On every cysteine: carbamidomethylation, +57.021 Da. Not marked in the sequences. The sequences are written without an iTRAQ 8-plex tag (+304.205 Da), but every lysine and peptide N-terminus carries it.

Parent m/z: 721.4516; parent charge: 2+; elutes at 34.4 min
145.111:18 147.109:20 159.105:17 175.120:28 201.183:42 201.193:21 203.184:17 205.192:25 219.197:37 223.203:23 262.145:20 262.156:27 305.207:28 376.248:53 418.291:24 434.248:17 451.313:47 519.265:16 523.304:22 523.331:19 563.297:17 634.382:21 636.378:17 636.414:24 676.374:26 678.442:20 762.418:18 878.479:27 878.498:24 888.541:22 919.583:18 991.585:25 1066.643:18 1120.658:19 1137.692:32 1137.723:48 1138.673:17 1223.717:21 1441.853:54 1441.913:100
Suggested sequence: AFLQNLK (99%)
Mods: only the fixed ones | Formula: C53[13C]14H112N16[15N]2O16 | Theoretical neutral mass: 1440.8914 Da | Error: -1.9 ppm | Bond coverage: 5 of 6 | From protein: SAM domain-containing protein (SAMD9L, A0ABI7WMZ1) | Residues whose order the peaks leave open: L3-Q4
Assignments: 376.248 -> b1+; 451.313 -> y1+; 678.442 -> y3+; 878.498 -> b5+; 919.583 -> y5+; 991.585 -> b6+; 1066.643 -> y6+

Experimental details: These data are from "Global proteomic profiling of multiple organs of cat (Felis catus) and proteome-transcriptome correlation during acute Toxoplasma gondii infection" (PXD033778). Sample species: Felis catus. Sample details: time: 7 days post-infection. Enzymatic digestion was performed using trypsin. Spectra from TripleTOF 5600.